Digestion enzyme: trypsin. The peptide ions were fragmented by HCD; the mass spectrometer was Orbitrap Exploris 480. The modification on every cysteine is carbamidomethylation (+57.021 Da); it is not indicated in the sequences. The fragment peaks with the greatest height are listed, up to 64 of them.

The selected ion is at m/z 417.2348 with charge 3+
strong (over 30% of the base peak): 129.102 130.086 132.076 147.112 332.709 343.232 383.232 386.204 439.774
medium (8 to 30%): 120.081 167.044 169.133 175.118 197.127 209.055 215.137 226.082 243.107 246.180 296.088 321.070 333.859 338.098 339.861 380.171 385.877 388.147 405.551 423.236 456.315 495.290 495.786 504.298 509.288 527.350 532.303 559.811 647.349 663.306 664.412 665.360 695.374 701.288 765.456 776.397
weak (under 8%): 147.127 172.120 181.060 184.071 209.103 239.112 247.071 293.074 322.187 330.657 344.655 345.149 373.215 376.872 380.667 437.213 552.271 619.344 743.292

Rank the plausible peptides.
NQELTHAIPVK 99%

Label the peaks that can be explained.
147.112 [y1+] | 246.180 [y2+] | 343.232 [y3+] | 172.120 [y3++] | 456.315 [y4+] | 527.350 [y5+] | 664.412 [y6+] | 332.709 [y6++] | 765.456 [y7+] | 383.232 [y7++] | 439.774 [y8++] | 504.298 [y9++] | 243.107 [b2+] | 129.102 [y1-H2O+] | 130.086 [y1-NH3+] | 495.290 [y9-H2O++] | 495.786 [y9-NH3++] | 559.811 [y10-NH3++] | 226.082 [b2-NH3+] | 169.133 [int(PV-CO)] | 197.127 [int(PV)] | 209.103 [int(HA)] | 215.137 [int(LT)] | 239.112 [int(TH)] | 322.187 [int(HAI)] | 423.236 [int(LTHA)]

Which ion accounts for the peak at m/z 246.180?
Identity of m/z 246.180: y2+ - the last 2 residues (VK), charge 1+.

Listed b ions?
b2.

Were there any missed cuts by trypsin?
No missed sites.

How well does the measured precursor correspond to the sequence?
A theoretical m/z of 417.2348 puts the error at -0.1 ppm.